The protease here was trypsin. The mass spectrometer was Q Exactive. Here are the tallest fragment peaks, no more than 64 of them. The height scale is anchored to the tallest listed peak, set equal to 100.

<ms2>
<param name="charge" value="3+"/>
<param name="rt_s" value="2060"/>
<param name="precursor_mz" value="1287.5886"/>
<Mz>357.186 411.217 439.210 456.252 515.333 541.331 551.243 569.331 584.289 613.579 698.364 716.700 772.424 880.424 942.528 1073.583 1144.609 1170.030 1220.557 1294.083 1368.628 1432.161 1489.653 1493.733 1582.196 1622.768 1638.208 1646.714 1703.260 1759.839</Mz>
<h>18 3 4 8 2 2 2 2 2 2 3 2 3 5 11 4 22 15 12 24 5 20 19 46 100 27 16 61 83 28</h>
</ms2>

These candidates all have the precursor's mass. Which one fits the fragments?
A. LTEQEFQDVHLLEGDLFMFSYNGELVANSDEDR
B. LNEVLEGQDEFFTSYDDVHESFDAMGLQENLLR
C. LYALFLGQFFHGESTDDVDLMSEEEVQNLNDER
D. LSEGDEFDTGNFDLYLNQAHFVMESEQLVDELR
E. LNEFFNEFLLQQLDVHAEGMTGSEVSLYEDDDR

Answer: B

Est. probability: 99%
Annotated peaks:
b4-NH3 439.210
b4 456.252
y4 515.333
a5 541.331
b5 569.331
b6 698.364
y6 772.424
y15 2+ 880.424
y8 942.528
y9 1073.583
y10 1144.609
y20 2+ 1170.030
y21 2+ 1220.557
y22 2+ 1294.083
y24 2+ 1432.161
y25 2+ 1489.653
y13 1493.733
y27 2+ 1582.196
y14 1622.768
y28-NH3 2+ 1638.208
y28 2+ 1646.714
y29 2+ 1703.260
y15 1759.839